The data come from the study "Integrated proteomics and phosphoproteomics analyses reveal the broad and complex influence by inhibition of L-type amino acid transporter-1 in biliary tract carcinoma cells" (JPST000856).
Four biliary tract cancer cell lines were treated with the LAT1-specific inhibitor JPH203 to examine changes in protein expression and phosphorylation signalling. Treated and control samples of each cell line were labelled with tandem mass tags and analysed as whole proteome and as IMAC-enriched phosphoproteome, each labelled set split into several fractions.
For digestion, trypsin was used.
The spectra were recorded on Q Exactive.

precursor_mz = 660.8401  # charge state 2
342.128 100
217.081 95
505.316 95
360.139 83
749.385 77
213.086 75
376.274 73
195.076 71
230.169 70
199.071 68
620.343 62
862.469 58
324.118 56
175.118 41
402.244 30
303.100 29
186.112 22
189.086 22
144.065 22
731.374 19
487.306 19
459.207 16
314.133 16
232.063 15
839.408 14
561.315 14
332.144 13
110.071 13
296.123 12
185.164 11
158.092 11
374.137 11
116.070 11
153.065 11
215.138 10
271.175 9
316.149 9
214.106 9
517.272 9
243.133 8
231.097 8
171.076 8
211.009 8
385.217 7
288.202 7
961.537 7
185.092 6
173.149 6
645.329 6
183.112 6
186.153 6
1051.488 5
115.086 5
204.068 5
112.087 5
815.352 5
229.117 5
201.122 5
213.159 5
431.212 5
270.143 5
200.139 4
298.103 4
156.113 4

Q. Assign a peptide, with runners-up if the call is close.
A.
1. [+42.0106]-TSEVIEDEK[+229.1629]	almost certain, 99%

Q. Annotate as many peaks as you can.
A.
mz,ion
376.274,y1
505.316,y2
620.343,y3
749.385,y4
862.469,y5
961.537,y6
144.065,b1
231.097,b2
360.139,b3
459.207,b4
487.306,y2-H2O
731.374,y4-H2O
213.086,b2-H2O
342.128,b3-H2O
116.070,a1
332.144,a3
431.212,a4
185.164,VI-CO internal
189.086,SE-CO internal
199.071,SE-H2O internal
201.122,EV-CO internal
213.159,VI internal
215.138,IE-CO internal
217.081,SE internal
229.117,EV internal
243.133,IE internal
316.149,SEV internal
230.169,intact tag

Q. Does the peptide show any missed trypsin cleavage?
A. None were missed.

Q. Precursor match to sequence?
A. Computed m/z 660.8402, giving -0.2 ppm error.